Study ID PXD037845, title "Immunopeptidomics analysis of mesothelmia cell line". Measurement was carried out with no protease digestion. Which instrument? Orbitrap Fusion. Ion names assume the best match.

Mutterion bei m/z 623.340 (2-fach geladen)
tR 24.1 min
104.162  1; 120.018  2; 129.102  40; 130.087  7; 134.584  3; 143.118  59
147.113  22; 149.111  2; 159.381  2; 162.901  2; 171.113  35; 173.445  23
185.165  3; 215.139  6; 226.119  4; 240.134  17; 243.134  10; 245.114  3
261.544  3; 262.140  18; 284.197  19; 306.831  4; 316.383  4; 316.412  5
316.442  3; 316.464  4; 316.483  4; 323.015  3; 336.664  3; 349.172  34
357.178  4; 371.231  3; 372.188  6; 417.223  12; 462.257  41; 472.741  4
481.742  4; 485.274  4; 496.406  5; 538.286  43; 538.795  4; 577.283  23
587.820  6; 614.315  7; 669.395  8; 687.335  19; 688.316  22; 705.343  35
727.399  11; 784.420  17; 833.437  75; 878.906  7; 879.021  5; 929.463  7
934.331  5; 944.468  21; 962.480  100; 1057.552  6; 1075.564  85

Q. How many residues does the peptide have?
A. Its length is 11 residues.

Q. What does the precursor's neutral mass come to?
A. Evaluating 2 × (m/z − 1.00728) gives 1244.665 Da.

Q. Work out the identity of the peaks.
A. 129.102 [y1-H2O], 130.087 [y1-NH3], 143.118 [a2], 147.113 [y1], 171.113 [b2], 215.139 [internal LE-CO], 243.134 [internal LE], 245.114 [y2-NH3], 262.140 [y2], 284.197 [b3], 349.172 [y3], 357.178 [internal QDI], 371.231 [internal LEK], 372.188 [internal KQD], 417.223 [y7(2+)], 462.257 [y4], 472.741 [y8-H2O(2+)], 481.742 [y8(2+)], 485.274 [internal KQDI], 538.286 [y9(2+)], 577.283 [y5], 587.820 [y10(2+)], 669.395 [b6], 687.335 [y6-H2O], 688.316 [y6-NH3], 705.343 [y6], 784.420 [b7], 833.437 [y7], 944.468 [y8-H2O], 962.480 [y8], 1057.552 [y9-H2O], 1075.564 [y9]

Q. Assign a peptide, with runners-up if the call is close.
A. AVLEKQDISDK 99%

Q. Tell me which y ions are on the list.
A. y1, y2, y3, y4, y5, y6, y7, y8, y9 and y10.